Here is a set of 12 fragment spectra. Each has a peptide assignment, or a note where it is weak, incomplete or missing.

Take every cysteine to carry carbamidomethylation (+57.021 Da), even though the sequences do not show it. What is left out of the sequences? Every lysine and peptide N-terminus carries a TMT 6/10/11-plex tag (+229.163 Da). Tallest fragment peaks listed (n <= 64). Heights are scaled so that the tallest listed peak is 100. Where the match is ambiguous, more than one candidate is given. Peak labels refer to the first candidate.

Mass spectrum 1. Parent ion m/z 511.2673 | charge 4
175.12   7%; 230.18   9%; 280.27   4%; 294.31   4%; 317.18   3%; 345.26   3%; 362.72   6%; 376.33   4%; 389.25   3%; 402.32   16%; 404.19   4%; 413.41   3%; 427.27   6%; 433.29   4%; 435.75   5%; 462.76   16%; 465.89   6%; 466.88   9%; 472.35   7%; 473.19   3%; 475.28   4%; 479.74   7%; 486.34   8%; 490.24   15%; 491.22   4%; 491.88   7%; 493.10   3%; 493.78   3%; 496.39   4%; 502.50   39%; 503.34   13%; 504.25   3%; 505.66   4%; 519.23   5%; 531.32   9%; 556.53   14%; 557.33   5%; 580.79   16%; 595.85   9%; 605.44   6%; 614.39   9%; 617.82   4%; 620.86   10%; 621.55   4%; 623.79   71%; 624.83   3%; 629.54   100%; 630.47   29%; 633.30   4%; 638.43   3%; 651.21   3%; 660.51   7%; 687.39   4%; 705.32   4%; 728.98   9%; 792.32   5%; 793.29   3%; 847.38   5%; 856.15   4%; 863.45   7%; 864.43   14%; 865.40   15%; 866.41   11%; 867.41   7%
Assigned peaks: none
Peptide candidates: none found

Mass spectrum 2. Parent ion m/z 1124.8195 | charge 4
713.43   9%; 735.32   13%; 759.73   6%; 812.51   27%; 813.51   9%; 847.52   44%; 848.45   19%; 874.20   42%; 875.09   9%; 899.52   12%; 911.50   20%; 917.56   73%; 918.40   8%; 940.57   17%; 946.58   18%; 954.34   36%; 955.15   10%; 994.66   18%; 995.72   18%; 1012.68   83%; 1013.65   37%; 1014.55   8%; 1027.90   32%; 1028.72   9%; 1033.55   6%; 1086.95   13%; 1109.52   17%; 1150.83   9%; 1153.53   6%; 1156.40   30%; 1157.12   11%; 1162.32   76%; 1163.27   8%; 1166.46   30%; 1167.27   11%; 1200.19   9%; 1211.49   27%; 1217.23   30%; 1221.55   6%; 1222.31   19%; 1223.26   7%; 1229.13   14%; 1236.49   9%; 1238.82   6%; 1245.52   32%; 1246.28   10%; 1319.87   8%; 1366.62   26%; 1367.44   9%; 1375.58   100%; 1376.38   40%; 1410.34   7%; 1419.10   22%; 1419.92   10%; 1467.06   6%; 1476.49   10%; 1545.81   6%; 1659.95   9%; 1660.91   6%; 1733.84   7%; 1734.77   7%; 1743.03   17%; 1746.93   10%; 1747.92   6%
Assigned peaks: {"y6": 847.52, "y10²⁺": 759.73, "y13²⁺": 954.34, "y17²⁺": 1217.23, "y18²⁺": 1245.52, "y20²⁺": 1375.58, "y20³⁺": 917.56, "y21²⁺": 1419.10, "y21³⁺": 946.58, "y22²⁺": 1476.49, "y23³⁺": 1033.55, "y24³⁺": 1086.95, "y26²⁺": 1743.03, "y26³⁺": 1162.32, "y27³⁺": 1200.19, "y28³⁺": 1229.13, "b5": 713.43, "b6": 812.51, "b7": 899.52, "b8": 1012.68, "b10": 1238.82, "b12": 1545.81, "b13": 1659.95, "b14": 1746.93, "b14²⁺": 874.20, "b20²⁺": 1222.31, "y21-H2O²⁺": 1410.34, "y26-H2O²⁺": 1733.84, "b8-H2O": 994.66, "y14²⁺ or y23-H2O³⁺": 1027.90, "b9 or y15²⁺": 1109.52, "b6 13C": 813.51, "y6 13C": 848.45, "b8 13C": 1013.65, "b13 13C": 1660.91, "b14 13C": 1747.92}
Peptide candidates:
- QGANIVSLPECFNSPYGTN[+0.9840]YFPEYAEKIPGESTK [55%]

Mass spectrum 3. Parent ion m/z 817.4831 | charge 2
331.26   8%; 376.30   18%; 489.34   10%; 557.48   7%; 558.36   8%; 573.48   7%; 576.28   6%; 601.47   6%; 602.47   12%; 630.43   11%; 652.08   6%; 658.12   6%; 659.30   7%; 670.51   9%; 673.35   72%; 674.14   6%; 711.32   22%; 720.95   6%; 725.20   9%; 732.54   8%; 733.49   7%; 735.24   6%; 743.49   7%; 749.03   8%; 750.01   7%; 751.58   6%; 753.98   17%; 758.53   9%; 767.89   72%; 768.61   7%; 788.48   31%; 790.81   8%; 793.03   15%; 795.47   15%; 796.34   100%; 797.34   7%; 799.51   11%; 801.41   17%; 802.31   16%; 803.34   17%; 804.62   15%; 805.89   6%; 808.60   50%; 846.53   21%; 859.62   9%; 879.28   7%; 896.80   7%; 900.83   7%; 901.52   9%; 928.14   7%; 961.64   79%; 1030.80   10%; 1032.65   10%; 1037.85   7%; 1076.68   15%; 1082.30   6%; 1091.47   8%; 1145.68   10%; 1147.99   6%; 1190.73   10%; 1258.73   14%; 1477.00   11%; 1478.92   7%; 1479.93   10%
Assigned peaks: {"y1": 376.30, "y2": 489.34, "y3": 602.47, "y4": 733.49, "y5": 846.53, "y6": 961.64, "y7": 1076.68, "y8": 1190.73, "b1": 331.26, "b3": 558.36, "b4": 673.35, "b5": 788.48, "b6": 901.52, "b7": 1032.65, "b8": 1145.68, "b9": 1258.73, "precursor-H2O²⁺": 808.60}
Peptide candidates:
- TLNN[+0.9840]DIMLIK [99%]

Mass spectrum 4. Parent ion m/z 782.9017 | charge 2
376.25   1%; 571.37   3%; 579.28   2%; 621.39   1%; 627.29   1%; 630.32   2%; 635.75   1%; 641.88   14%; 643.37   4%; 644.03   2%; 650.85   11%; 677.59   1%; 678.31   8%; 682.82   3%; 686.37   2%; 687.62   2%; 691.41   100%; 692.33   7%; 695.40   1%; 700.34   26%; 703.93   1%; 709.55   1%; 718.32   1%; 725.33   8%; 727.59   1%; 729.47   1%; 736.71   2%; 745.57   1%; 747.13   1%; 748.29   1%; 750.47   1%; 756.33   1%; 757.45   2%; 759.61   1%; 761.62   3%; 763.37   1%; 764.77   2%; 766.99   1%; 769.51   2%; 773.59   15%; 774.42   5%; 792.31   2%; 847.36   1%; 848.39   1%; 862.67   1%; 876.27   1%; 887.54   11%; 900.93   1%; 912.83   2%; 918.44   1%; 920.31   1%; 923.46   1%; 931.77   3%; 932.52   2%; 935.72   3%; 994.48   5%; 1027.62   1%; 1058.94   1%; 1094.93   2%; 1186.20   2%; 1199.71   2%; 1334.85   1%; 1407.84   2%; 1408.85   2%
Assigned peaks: {"y6": 678.31, "y9": 994.48, "b3": 571.37, "b5": 773.59, "b6": 887.54, "b9": 1199.71}
Peptide candidates:
- NQVAMNPTNTVF [85%]

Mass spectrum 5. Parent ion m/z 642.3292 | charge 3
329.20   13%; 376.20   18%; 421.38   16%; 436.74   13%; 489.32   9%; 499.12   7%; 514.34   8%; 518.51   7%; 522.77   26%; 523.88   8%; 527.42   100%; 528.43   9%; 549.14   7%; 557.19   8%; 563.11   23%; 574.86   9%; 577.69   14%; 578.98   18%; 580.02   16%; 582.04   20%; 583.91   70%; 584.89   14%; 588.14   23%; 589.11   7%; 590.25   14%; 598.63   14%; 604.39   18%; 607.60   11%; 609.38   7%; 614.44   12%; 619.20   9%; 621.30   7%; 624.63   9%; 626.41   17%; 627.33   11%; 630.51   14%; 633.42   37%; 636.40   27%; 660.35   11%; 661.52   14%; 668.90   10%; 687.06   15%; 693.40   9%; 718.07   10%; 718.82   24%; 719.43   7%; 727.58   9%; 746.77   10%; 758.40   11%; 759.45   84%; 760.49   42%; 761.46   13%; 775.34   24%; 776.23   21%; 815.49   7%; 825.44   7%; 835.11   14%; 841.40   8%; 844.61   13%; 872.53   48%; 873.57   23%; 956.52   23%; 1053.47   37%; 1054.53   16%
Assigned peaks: {"y3": 376.20, "y5": 590.25, "y8": 841.40, "y8²⁺": 421.38, "y9": 956.52, "y10": 1053.47, "y10²⁺": 527.42, "y11²⁺": 583.91, "b5": 759.45, "b13²⁺": 775.34, "y10-H2O²⁺": 518.51, "b4-H2O": 626.41, "b14-H2O²⁺": 835.11, "b6 or b15²⁺": 872.53, "precursor-H2O³⁺": 636.40, "b5 13C": 760.49, "y10 13C": 1054.53}
Peptide candidates:
- IMGLDLPDGGHLTHGY [80%]

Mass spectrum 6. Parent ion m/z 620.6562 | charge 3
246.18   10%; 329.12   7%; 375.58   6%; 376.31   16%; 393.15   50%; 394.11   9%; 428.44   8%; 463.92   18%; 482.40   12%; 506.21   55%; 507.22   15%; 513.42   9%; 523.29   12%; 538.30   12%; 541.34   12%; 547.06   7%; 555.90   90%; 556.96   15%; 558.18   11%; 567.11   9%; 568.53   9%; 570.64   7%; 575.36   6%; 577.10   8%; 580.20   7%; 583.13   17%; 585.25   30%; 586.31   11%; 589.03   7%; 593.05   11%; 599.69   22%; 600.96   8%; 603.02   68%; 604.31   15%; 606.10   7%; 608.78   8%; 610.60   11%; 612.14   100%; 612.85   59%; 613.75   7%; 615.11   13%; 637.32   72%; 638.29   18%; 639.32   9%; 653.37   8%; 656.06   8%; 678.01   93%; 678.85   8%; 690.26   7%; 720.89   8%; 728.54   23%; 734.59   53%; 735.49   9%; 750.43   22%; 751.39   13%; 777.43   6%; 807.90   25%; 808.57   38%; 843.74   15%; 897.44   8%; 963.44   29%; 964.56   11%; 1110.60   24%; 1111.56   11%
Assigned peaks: none
Peptide candidates: none found

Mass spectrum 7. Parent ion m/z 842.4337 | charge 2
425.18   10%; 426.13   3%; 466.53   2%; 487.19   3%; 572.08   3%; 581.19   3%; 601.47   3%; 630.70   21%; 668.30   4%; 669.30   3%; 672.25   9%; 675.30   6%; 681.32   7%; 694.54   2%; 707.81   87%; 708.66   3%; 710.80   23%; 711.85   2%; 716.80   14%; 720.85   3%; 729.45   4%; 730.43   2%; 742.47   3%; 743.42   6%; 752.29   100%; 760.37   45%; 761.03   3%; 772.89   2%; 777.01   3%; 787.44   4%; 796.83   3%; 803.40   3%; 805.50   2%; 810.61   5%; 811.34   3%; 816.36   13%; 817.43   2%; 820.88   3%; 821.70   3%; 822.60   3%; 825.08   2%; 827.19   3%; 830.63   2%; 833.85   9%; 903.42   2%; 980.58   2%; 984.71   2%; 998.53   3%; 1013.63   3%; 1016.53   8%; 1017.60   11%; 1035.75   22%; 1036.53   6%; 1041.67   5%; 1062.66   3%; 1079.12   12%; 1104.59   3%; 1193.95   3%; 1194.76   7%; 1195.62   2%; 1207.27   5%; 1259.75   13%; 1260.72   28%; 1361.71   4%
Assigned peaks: {"y4": 425.18, "y6": 581.19, "y7": 668.30, "b3": 601.47, "b4": 729.45, "b5": 816.36, "b6": 903.42, "b7": 1016.53, "b10": 1259.75, "b7-H2O": 998.53, "y4 13C": 426.13, "b4 13C": 730.43, "b5 13C": 817.43}
Peptide candidates:
- EEIQSSISGVTAAY [90%]

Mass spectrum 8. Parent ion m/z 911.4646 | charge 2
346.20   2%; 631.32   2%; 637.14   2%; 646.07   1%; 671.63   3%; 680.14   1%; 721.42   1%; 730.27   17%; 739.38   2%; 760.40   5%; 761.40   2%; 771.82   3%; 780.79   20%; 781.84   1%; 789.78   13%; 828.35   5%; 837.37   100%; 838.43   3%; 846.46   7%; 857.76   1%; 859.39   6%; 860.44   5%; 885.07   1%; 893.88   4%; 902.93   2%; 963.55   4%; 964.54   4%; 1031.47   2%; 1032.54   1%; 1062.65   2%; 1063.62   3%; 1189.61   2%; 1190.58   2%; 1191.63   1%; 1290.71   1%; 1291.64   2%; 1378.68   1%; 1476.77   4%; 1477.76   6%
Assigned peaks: {"y10": 963.55, "y11": 1062.65, "b5": 760.40, "b6": 859.39, "b10": 1189.61, "b11": 1290.71, "b13": 1476.77, "b5 13C": 761.40, "b10 13C": 1190.58}
Peptide candidates:
- SQDAEVGDGTTSVTLL [90%]

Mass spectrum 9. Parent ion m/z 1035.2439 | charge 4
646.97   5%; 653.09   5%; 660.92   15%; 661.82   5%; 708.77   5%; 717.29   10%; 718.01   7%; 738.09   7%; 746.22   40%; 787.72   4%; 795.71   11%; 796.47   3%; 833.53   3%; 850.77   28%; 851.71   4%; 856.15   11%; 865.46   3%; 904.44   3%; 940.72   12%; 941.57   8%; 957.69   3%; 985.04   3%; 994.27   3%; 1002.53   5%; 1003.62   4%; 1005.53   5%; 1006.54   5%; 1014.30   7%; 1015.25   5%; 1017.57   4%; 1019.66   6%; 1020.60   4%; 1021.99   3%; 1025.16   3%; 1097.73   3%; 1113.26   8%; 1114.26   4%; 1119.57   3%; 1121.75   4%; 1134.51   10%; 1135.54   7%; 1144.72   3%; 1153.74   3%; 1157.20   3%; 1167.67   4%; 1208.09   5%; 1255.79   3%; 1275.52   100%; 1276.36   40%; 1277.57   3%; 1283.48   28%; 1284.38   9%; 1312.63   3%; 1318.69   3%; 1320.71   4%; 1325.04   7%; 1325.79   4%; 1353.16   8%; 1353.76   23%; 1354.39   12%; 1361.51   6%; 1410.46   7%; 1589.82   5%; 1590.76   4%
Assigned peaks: {"y22²⁺": 1275.52, "y22³⁺": 850.77, "y24²⁺": 1353.16, "b5": 833.53, "b6": 904.44, "b7": 1019.66, "b8": 1134.51, "b9": 1320.71, "b9²⁺": 660.92, "b10²⁺": 717.29, "b11²⁺": 746.22, "b12": 1589.82, "b12²⁺": 795.71, "y19²⁺ or b18²⁺": 1113.26, "b7 13C": 1020.60, "b8 13C": 1135.54, "b12 13C": 1590.76}
Peptide candidates:
- EAM[+15.9949]QQADDWLGVPQVITPEEIIHPDVDEHSVMTY [90%]

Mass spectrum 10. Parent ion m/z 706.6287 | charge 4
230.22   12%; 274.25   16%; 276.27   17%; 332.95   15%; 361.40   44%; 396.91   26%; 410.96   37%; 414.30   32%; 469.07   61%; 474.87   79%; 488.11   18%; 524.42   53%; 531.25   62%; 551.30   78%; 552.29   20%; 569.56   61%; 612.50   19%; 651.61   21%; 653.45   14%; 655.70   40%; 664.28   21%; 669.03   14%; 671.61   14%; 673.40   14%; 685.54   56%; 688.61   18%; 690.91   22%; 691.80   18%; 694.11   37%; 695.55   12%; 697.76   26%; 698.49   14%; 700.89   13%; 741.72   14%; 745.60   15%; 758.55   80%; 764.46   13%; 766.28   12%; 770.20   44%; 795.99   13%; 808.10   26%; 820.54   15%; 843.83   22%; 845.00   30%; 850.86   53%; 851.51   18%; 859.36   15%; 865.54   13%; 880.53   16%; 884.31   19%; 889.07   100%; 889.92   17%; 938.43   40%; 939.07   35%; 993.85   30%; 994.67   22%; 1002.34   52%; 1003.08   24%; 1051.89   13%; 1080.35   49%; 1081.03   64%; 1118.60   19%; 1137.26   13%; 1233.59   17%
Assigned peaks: {"y2": 274.25, "y6": 745.60, "y9": 1118.60, "y10": 1233.59, "y13²⁺": 889.07, "y14²⁺": 938.43, "y15²⁺": 1002.34, "y15³⁺": 669.03, "y16²⁺": 1051.89, "y17²⁺": 1081.03, "y18²⁺": 1137.26, "y18³⁺": 758.55, "b2": 414.30, "b3": 551.30, "b3²⁺": 276.27, "b4": 664.28, "b4²⁺": 332.95, "b5²⁺": 361.40, "b6": 820.54, "b6²⁺": 410.96, "b7²⁺": 474.87, "b8²⁺": 524.42, "b10³⁺": 488.11, "b11²⁺": 795.99, "b11³⁺": 531.25, "b12³⁺": 569.56, "b14³⁺": 655.70, "b17³⁺": 770.20, "b18³⁺": 808.10, "b19³⁺": 850.86, "b13³⁺ or y5-H2O": 612.50, "b3 13C": 552.29}
Peptide candidates:
- LAHLGVQVKGEDEEDN[+0.9840]NLEVR [55%]
- LAHLGVQVKGEDEEDNN[+0.9840]LEVR [30%]
The site of the modification is ambiguous.

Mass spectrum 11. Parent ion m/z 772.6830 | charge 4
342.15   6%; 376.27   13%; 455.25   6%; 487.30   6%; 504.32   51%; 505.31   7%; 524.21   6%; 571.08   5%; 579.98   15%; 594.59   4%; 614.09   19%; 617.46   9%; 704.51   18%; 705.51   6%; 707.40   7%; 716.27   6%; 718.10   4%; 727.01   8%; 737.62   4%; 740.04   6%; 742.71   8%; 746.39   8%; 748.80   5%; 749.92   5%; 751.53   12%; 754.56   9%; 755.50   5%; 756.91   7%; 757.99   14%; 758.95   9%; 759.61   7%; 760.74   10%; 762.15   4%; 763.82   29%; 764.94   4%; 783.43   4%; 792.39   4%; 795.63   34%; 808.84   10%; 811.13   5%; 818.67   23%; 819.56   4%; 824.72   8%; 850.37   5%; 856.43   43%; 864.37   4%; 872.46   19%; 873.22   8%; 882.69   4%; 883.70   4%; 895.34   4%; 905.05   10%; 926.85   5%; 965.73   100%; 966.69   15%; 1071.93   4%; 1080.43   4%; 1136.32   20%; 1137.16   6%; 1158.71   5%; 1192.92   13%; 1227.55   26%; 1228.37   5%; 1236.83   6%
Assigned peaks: {"y1": 376.27, "y2": 504.32, "y3": 617.46, "y4": 704.51, "y8": 1158.71, "y8²⁺": 579.98, "y12²⁺": 818.67, "b7²⁺": 614.09, "b9²⁺": 727.01, "b10²⁺": 808.84, "b11²⁺": 872.46, "b13²⁺": 965.73, "b16²⁺": 1136.32, "b17²⁺": 1192.92, "y2-NH3": 487.30, "y2 13C": 505.31, "y4 13C": 705.51}
Peptide candidates:
- VAQKIDLPEYQGEPDEISIQK [99%]

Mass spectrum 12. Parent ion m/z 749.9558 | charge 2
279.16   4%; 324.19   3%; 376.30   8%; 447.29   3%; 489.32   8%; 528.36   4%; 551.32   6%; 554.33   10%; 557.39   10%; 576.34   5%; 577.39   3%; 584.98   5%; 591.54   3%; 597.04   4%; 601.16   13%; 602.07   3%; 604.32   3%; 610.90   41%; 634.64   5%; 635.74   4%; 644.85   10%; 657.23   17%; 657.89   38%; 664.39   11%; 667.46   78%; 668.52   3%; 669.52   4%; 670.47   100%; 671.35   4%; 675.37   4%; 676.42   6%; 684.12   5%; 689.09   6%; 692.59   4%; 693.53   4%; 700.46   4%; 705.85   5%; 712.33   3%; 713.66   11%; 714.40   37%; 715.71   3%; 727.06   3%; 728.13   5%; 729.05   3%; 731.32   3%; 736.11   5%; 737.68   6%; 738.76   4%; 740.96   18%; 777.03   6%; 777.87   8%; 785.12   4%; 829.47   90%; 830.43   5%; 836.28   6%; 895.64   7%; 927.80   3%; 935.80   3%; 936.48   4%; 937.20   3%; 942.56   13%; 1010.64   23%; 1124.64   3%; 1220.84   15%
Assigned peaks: {"y2": 279.16, "y4": 489.32, "y5": 604.32, "y7": 829.47, "y8": 942.56, "b3": 557.39, "b4": 670.47, "b6": 895.64, "b7": 1010.64, "b9": 1220.84, "y6-H2O": 714.40, "precursor-H2O²⁺": 740.96, "b4 13C": 671.35, "y7 13C": 830.43}
Peptide candidates:
- LTIIPQDPILF [99%]

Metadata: The sample was obtained from Rattus norvegicus. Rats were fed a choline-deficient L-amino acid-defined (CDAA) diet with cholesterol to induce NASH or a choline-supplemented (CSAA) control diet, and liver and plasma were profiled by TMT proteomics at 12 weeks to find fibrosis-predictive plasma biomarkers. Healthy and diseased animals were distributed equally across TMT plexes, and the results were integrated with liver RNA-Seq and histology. Sample details: strain: Han Wistar (RjHan:WI); time: 12 weeks on diet; diet: CDAA and CSAA animals mixed in one TMT plex. Digested with trypsin. Fragment spectra were generated by CID and measured on Orbitrap Fusion Lumos. Fragment masses are of low resolution, good to about 0.5 m/z.